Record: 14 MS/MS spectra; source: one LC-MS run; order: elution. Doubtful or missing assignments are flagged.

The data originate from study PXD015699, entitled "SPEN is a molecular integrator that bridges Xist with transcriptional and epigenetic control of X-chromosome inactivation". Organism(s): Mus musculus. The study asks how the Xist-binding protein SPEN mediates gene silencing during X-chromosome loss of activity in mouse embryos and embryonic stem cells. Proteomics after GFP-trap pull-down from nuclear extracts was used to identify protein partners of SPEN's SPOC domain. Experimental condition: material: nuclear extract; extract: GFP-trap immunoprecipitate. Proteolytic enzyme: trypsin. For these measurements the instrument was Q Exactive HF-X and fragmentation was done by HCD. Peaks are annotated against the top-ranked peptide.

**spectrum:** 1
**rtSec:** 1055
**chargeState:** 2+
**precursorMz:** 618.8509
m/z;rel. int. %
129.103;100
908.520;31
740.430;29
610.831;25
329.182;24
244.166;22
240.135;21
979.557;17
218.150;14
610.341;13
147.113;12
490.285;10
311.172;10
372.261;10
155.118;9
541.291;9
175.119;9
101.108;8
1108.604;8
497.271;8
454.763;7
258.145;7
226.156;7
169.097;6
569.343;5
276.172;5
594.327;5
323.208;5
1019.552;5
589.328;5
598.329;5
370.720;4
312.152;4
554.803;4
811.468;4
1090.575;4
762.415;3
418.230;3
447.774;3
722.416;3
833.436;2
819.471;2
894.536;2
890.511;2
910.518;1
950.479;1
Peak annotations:
  147.11 y1 +K
  218.15 y2 +A
  418.23 y4 +AE
  740.43 y7 +PPK
  370.72 y7^2
  811.47 y8 +A
  908.52 y9 +P
  454.76 y9^2
  979.56 y10 +A
  490.29 y10^2
  1108.60 y11 +E
  554.80 y11^2
  258.15 b2 +KE
  329.18 b3 +A
  497.27 b5 +PA
  594.33 b6 +P
  819.47 b8 +PK
  890.51 b9 +A
  1019.55 b10 +E
  129.10 y1-H2O
  722.42 y7-H2O
  240.14 b2-H2O
  311.17 b3-H2O
  312.15 b3-NH3
  101.11 a1
  610.34 p-NH3^2
  169.10 int. AP
  226.16 int. PK
  323.21 int. PPK
Top hit: KEAPAPPKAEAK 99%
Modifications: none | Theoretical neutral mass: 1235.6874 Da | Mass error: -0.1 ppm | Matched intensity: 76% | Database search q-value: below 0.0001 | Protein: Large ribosomal subunit protein uL23 (Rpl23a, P62751) | Protein positions: 7-18 | Residues whose order the peaks leave open: P7-K8

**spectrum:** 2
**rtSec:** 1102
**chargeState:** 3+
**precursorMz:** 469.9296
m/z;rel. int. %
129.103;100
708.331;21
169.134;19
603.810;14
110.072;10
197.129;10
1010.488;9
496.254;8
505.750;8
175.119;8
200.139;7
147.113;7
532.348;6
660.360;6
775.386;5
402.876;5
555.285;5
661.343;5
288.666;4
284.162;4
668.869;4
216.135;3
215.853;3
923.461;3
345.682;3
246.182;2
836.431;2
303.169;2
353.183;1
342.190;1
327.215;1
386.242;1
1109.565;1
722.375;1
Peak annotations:
  147.11 y1 +K
  246.18 y2 +V
  532.35 y5 +GTK
  668.87 y13^2
  342.19 b4
  661.34 b7 +VYG
  775.39 b8 +N
  129.10 y1-H2O
  660.36 y13-NH3^2
Top hit: AGGRVYGNTGTKVK 90%
Modifications: none | Theoretical neutral mass: 1406.7630 Da | Mass error: +2.8 ppm | Matched intensity: 47% | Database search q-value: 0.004 | Protein: Pre-mRNA 3'-end-processing factor FIP1 (Fip1l1, Q9D824) | Protein positions: 123-136 | Residues whose order the peaks leave open: G2-R4, V5-G7, G10-K12

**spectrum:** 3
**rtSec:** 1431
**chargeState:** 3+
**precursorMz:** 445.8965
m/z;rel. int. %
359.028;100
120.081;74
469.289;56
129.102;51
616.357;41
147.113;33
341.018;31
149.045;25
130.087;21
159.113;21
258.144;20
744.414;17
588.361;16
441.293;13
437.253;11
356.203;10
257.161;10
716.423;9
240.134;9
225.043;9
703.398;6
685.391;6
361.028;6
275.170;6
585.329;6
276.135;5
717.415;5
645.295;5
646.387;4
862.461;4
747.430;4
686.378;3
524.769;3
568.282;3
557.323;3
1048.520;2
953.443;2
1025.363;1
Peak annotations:
  147.11 y1 +K
  646.39 y5
  747.43 y6 +T
  862.46 y7 +D
  1048.52 y9 +GE
  524.77 y9^2
  568.28 y10^2 +S
  129.10 y1-H2O
  130.09 y1-NH3
Top hit: LSSGEDTTELRK 90%
Modifications: none | Theoretical neutral mass: 1334.6678 Da | Mass error: -0.1 ppm | Matched intensity: 19% | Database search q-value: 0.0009 | Protein: RNA-binding protein 27 (Rbm27, Q5SFM8) | Protein positions: 914-925 | Residues whose order the peaks leave open: L1-S2, G4-E5, T8-R11

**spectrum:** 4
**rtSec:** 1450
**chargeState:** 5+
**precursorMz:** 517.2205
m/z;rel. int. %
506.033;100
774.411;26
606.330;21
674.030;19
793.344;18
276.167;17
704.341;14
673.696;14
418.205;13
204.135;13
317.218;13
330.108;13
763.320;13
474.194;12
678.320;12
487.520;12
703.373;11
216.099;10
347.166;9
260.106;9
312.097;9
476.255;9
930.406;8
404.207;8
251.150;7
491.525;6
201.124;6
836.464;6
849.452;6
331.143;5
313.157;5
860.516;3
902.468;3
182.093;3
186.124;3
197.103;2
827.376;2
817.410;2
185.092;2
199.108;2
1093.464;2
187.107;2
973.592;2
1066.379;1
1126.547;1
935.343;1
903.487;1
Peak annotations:
  276.17 y2 +TR
  678.32 y5 +SWE
  793.34 y6 +D
  930.41 y7 +H
  1093.46 y8 +Y
  763.32 y13^2
Top hit: GTRGSQMDSHSSGSNYHDSWETR 90%
Modifications: none | Theoretical neutral mass: 2581.0636 Da | Mass error: +1.0 ppm | Matched intensity: 15% | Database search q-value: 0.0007 | Protein: Zinc finger CCCH domain-containing protein 13 (Zc3h13, E9Q784) | Protein positions: 638-660 | Residues whose order the peaks leave open: G1-H10, S11-N15, S19-E21, T22-R23

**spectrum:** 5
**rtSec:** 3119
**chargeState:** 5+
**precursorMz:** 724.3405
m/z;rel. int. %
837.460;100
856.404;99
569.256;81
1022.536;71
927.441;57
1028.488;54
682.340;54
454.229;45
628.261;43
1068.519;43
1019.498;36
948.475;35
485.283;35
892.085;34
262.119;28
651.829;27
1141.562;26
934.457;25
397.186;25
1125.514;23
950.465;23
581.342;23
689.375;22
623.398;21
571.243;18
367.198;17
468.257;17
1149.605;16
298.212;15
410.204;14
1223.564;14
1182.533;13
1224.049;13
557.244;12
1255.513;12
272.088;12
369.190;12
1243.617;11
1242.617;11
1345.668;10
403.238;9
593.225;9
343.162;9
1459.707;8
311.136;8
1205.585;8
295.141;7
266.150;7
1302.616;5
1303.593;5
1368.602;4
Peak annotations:
  367.20 y3 +YGK
  454.23 y4 +S
  569.26 y5 +D
  682.34 y6 +L
  856.40 y8 +SS
  927.44 y9 +A
  1028.49 y10 +T
  1141.56 y11 +L
  1345.67 y13 +GF
  1459.71 y14 +N
  1068.52 y21^2
  343.16 b3 +NID
  1368.60 b13
  628.26 b6-H2O
Top hit: NIDSSEGVEKDGHNPTGNGLHNGFLTASSLDSYGK 90%
Modifications: none | Theoretical neutral mass: 3616.6666 Da | Mass error: -0.1 ppm | Matched intensity: 41% | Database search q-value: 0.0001 | Residues whose order the peaks leave open: N1-D3, S4-H13, P15-H21, G23-F24, Y33-K35

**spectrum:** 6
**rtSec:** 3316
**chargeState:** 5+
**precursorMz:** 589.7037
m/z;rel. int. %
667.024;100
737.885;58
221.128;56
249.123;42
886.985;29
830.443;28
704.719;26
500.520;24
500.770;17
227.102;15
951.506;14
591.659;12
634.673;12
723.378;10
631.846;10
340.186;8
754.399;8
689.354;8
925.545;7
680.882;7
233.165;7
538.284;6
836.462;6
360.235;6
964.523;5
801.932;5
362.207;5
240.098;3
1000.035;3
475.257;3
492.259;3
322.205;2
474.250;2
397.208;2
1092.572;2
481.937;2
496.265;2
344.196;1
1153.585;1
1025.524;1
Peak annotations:
  360.24 y3 +GKR
  475.26 y4 +D
  723.38 y6 +TF
  964.52 y8 +QL
  1092.57 y9 +Q
  836.46 b6
  474.25 y8-NH3^2
  538.28 y9-NH3^2
  689.35 b11-NH3^2
  1153.59 b19-NH3^2
Top hit: QLFYKRPDFAQQQAMQQLTFDGKR 90%
Modifications: none | Theoretical neutral mass: 2943.4814 Da | Mass error: +0.2 ppm | Matched intensity: 9% | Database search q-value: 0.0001 | Protein: pre-mRNA 3' end processing protein WDR33 (Wdr33, Q8K4P0) | Protein positions: 24-47 | Residues whose order the peaks leave open: Q1-R6, P7-M15, Q17-L18, T19-F20, G22-R24

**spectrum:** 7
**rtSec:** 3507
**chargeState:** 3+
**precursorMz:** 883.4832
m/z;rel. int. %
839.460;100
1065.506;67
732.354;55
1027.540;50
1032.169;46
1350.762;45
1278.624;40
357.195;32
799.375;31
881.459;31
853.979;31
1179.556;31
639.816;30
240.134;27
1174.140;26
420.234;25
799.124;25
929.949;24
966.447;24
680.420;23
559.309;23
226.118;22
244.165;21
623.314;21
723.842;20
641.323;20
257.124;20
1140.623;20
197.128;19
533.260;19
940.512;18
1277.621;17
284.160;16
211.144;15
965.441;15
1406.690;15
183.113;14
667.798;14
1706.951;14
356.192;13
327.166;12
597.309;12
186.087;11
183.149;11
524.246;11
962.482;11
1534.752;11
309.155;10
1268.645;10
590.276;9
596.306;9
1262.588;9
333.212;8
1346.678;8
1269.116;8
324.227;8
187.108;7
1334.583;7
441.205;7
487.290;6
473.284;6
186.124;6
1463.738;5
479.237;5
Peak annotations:
  244.17 y2 +PK
  839.46 y8
  420.23 y8^2
  940.51 y9 +T
  1027.54 y10 +S
  1140.62 y11 +I
  1350.76 y13 +PL
  1706.95 y16 +PMK
  853.98 y16^2
  1174.14 y22^2
  183.11 b2-H2O
  284.16 b3-H2O
  641.32 b12-NH3^2
  309.16 int. TPQ-H2O
  324.23 int. PLI
  327.17 int. TPQ
  357.20 int. PMK
  596.31 int. PPVSSQ
  680.42 int. PMKPLI
Top hit: ISTPQTNTVPMKPLISTPPVSSQPK 90%
Modifications: none | Theoretical neutral mass: 2647.4255 Da | Mass error: +0.9 ppm | Matched intensity: 37% | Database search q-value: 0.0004 | Protein: WW domain-containing adapter protein with coiled-coil (Wac, Q924H7) | Protein positions: 455-479 | Residues whose order the peaks leave open: I1-T3, P4-V9, P10-K12, P13-L14, P18-Q23, P24-K25
Further peaks fit a co-eluting peptide: HVQNGLDSNVNVQGAVL (2+), giving b4 479.24, y5 487.29, b9 965.44, b12 1277.62

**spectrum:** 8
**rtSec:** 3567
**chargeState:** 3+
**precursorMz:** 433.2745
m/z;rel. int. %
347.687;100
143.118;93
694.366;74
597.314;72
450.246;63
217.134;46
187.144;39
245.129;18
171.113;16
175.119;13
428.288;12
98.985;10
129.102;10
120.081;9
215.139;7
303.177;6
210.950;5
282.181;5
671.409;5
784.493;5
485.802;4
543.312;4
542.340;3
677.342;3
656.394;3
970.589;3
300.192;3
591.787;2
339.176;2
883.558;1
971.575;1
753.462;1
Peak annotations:
  428.29 y4
  543.31 y5 +D
  671.41 y6 +K
  784.49 y7 +L
  883.56 y8 +V
  970.59 y9 +S
  485.80 y9^2
  542.34 y10^2 +L
  215.14 b2 +TL
  129.10 y1-H2O
  187.14 a2
Top hit: TLLSVLKDPIAK 90%
Modifications: none | Theoretical neutral mass: 1296.8017 Da | Mass error: -0.0 ppm | Matched intensity: 15% | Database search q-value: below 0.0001 | Protein: Developmental pluripotency-associated protein 3 (Dppa3, Q8QZY3) | Protein positions: 90-101 | Residues whose order the peaks leave open: T1-L2, P9-K12

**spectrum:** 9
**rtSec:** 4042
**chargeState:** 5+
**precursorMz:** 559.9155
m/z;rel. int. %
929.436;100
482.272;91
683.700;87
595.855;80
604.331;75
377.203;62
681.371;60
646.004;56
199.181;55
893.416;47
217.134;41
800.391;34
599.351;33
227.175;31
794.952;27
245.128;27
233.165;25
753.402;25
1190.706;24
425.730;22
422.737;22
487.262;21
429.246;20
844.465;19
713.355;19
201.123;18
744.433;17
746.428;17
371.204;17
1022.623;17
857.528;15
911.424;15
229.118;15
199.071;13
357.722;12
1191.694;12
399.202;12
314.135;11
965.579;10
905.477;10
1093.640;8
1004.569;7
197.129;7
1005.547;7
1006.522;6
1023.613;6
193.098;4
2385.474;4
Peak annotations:
  965.58 y10
  1022.62 y11 +G
  1093.64 y12 +A
  1190.71 y13 +P
  595.86 y13^2
  746.43 y16^2 +GPF
  794.95 y17^2 +P
  753.40 b6
  377.20 b6^2
  425.73 b7^2 +P
  482.27 b8^2 +L
  604.33 b10^2 +PF
  681.37 b12^2 +PG
  399.20 int. PFPG
Top hit: RRPEVDPLPFPGPFPAGPLAVAGGPRK 90%
Modifications: none | Theoretical neutral mass: 2794.5395 Da | Mass error: +0.6 ppm | Matched intensity: 39% | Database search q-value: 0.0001 | Protein: Steroid hormone receptor ERR1 (Esrra, O08580) | Protein positions: 163-189 | Residues whose order the peaks leave open: R1-D6, P9-F10, P13-F14, P18-K27

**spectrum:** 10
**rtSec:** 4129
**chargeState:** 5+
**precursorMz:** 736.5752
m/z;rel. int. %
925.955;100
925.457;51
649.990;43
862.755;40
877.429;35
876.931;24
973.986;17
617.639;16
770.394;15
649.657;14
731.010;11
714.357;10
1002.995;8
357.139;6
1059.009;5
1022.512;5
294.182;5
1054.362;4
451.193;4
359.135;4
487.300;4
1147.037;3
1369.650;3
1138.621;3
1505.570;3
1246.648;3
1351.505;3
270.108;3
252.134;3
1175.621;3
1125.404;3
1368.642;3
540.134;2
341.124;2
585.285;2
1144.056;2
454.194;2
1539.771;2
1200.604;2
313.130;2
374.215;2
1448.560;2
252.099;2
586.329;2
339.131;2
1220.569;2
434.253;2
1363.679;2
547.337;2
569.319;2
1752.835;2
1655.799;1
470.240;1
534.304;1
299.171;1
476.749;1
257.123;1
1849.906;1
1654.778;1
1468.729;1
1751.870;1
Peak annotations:
  374.22 y3 +QAR
  487.30 y4 +L
  1200.60 y11
  1363.68 y12 +Y
  1751.87 y16
  451.19 b4
  1539.77 b14
  770.39 b14^2
Top hit: [Acetyl]-AAEHPEPPKGELQLPPPPPPGHYGAWAAQELQAR 60% or another sequence or form 40%
Further peaks fit a co-eluting peptide: DSGPPPSTVSEAEFEEIMKR (3+), giving b4 357.14, y3 434.25, b5 454.19, y4 547.34, y11 1368.64, y14 1655.80, y16 1849.91

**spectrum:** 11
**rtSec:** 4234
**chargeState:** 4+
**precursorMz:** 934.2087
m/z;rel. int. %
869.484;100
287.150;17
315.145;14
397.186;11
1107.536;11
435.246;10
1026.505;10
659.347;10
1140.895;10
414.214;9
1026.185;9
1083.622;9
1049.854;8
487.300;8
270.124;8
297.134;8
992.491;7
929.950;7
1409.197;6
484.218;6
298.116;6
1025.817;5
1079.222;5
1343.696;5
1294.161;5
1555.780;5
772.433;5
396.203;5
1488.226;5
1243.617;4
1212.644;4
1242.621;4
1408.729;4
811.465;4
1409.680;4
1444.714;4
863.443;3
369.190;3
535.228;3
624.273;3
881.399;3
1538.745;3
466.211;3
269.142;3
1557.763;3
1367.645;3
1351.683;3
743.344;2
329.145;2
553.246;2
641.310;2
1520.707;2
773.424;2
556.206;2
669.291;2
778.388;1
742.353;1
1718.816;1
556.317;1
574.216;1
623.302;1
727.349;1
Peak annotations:
  487.30 y4
  659.35 y6 +GD
  772.43 y7 +I
  869.48 y8 +P
  435.25 y8^2
  1083.62 y10 +TI
  1212.64 y11 +E
  1343.70 y12 +M
  1555.78 y14 +PD
  778.39 y14^2
  1294.16 y23^2
  1351.68 y24^2 +D
  1107.54 y31^3
  315.15 b2 +QW
  414.21 b3 +V
  1025.82 b28^3
  1538.75 y14-NH3
  297.13 b2-H2O
  298.12 b2-NH3
  396.20 b3-H2O
  397.19 b3-NH3
  484.22 b4-NH3
  641.31 b6-H2O
  742.35 b7-H2O
  743.34 b7-NH3
  1557.76 b29-H2O^2
  287.15 a2
  929.95 p-NH3^4
  574.22 int. PDMET
Top hit: QWVSSATSANDSFEIRPSSKPDMETIPIGDLQAR 90%
Modifications: none | Theoretical neutral mass: 3732.8054 Da | Mass error: +0.1 ppm | Matched intensity: 68% | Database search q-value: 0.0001 | Protein: Taperin (Tprn, A2AI08) | Protein positions: 325-358 | Residues whose order the peaks leave open: Q1-W2, S4-N10, S12-K20, P21-D22, T25-I26, G29-D30, L31-R34

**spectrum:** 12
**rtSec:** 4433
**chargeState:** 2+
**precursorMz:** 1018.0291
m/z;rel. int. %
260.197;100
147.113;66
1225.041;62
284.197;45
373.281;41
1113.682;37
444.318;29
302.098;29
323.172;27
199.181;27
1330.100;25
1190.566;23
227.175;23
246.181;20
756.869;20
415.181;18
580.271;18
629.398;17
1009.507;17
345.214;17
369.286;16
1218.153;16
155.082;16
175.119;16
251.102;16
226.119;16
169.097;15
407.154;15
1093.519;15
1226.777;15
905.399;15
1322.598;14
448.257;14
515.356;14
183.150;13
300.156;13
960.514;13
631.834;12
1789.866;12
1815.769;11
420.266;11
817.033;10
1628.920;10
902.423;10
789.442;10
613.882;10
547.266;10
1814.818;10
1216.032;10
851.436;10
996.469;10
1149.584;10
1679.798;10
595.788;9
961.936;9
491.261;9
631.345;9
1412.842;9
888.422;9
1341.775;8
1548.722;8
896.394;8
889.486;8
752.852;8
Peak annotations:
  147.11 y1 +K
  246.18 y2 +V
  1113.68 y10
  1226.78 y11 +L
  613.88 y11^2
  1341.78 y12 +D
  1412.84 y13 +A
  1628.92 y15 +SE
  960.51 y17^2 +YQ
  407.15 b3 +DYQ
  1789.87 b16
  251.10 a2
  1009.51 p-NH3^2
  300.16 int. ADL
Top hit: DYQSEADLPIRSPFGIVK 90%
Modifications: none | Theoretical neutral mass: 2034.0422 Da | Mass error: +0.7 ppm | Matched intensity: 22% | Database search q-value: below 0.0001 | Residues whose order the peaks leave open: Y2-Q3, S4-E5, P9-I16

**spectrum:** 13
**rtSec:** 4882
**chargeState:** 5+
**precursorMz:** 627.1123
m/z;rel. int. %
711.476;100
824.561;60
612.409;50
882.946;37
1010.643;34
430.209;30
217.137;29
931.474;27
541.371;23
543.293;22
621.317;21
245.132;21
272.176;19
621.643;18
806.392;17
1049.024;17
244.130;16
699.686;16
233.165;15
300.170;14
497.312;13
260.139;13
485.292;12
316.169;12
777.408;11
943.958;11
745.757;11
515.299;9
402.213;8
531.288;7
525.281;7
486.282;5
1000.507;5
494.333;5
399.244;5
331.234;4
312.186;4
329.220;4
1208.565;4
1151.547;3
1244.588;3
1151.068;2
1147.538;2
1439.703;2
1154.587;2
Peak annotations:
  485.29 y4
  943.96 y16^2
  1000.51 y17^2 +L
  1049.02 y18^2 +P
  699.69 y18^3
  1151.07 y20^2 +GF
  245.13 b2 +LM
  316.17 b3 +A
  217.14 a2
Top hit: LMALTWDGFPLHYSDSHGWGYLVPGRR 90%
Modifications: none | Theoretical neutral mass: 3130.5236 Da | Mass error: +0.5 ppm | Matched intensity: 17% | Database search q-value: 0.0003 | Protein: DNA polymerase subunit gamma-1 (Polg, P54099) | Protein positions: 584-610 | Residues whose order the peaks leave open: L1-M2, L4-D7, G8-F9, H12-V23, P24-R27

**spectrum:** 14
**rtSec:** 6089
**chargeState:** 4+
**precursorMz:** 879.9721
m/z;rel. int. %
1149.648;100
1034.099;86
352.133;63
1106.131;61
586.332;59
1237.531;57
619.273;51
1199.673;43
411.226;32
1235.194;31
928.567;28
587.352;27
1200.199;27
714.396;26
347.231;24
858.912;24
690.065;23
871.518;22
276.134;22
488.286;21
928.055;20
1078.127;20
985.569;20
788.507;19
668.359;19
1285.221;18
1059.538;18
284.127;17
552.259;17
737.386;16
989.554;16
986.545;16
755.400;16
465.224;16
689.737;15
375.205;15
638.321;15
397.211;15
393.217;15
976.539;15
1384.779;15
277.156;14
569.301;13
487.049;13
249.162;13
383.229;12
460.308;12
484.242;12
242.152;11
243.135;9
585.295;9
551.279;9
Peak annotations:
  347.23 y3 +SLK
  460.31 y4 +I
  788.51 y7 +SQL
  871.52 y16^2
  928.06 y17^2 +L
  985.57 y18^2 +D
  1034.10 y19^2 +P
  689.74 y19^3
  1106.13 y21^2 +GS
  1149.65 y22^2 +S
  1285.22 y25^2 +TAV
  352.13 b3 +GMY
  465.22 b4 +L
  552.26 b5 +S
  284.13 int. PEG
  397.21 int. PEGL
  569.30 int. PEGLTA
  690.07 y19^3 M+1
Top hit: GMYLSPEGLTAVSGSPDLANLTLRGLDSQLISLK 90%
Modifications: none | Theoretical neutral mass: 3515.8545 Da | Mass error: +1.4 ppm | Matched intensity: 43% | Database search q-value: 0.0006 | Protein: REST corepressor 2 (Rcor2, Q8C796) | Protein positions: 262-295 | Residues whose order the peaks leave open: G1-Y3, P6-L9, T10-V12, G14-S15, A19-D27, S28-L30, S32-K34